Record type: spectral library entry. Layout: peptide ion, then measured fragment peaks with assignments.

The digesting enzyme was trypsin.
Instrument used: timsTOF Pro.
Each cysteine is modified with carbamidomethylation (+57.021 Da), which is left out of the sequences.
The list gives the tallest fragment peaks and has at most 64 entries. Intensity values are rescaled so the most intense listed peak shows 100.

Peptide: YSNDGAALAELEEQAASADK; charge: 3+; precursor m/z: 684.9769
262.138	12	y2
300.084	9	?
311.134	11	?
314.130	9	?
327.180	9	?
345.670	9	y7++
372.175	9	int(ELE)
396.673	13	?
397.128	13	?
420.207	21	y4
444.219	9	?
455.683	9	?
481.158	15	?
491.240	46	y5
498.183	9	?
511.206	9	?
562.279	45	y6
568.797	12	?
590.219	21	b6-H2O
591.192	16	b6-NH3
598.241	11	?
612.258	11	?
623.305	11	?
642.301	14	?
659.257	11	?
661.241	11	b7-H2O
661.302	17	?
662.234	19	b7-NH3
679.259	38	b7
680.253	9	?
681.264	15	?
683.039	9	?
690.331	71	y7
692.325	9	?
702.224	11	?
747.329	11	?
764.349	16	a8
775.315	30	b8-NH3
788.346	13	?
792.341	28	b8
802.350	42	y8-NH3
804.341	9	?
819.376	74	y8
821.378	16	?
822.397	12	?
863.370	15	?
863.385	15	b9
872.483	9	?
876.374	10	?
912.371	9	?
931.405	11	y9-NH3
941.373	9	?
946.410	9	?
948.418	100	y9
954.506	9	?
974.419	9	b10-H2O
975.391	11	b10-NH3
985.335	10	?
992.416	35	b10
1033.539	10	?
1046.467	10	?
1061.493	9	y10
1062.509	11	?
1190.524	10	y11
Match confidence: firm

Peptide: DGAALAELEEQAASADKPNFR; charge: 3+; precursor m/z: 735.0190
244.089	28	b3
312.152	15	?
314.171	7	int(LAE)
315.131	23	b4
357.176	9	?
382.206	6	?
386.163	10	?
400.215	13	a5
428.207	19	b5
443.203	19	?
499.245	11	b6
501.216	8	int(ELEE)
533.278	42	y4
538.772	8	y10++
544.199	5	?
546.248	9	?
572.247	9	?
587.282	7	?
589.782	7	?
594.801	7	?
602.789	13	?
602.803	6	y11++
628.293	9	b7
637.273	6	?
642.299	7	?
661.377	12	y5
665.395	5	?
667.321	11	y12++
713.790	8	?
714.877	5	?
731.848	17	y13++
732.344	21	y13++ M+1
736.803	6	?
737.362	6	?
770.375	7	?
774.366	6	?
776.399	9	y6
779.870	5	y14-NH3++
788.383	34	y14++
789.373	10	?
806.365	7	?
835.906	5	b17++
842.378	9	?
844.409	12	y15-NH3++
844.891	6	?
847.427	11	y7
852.906	54	y15++
858.377	5	?
871.418	8	?
888.424	100	y16++
899.428	8	?
917.447	6	y8-NH3
934.465	22	y8
944.953	6	y17++
945.471	43	?
971.966	7	y18-NH3++
980.477	10	y18++
980.983	13	y18++ M+1
981.487	30	y18++ M+2
1005.508	23	y9
1006.490	5	?
1076.540	21	y10
1188.574	7	?
1204.605	8	y11
Match confidence: firm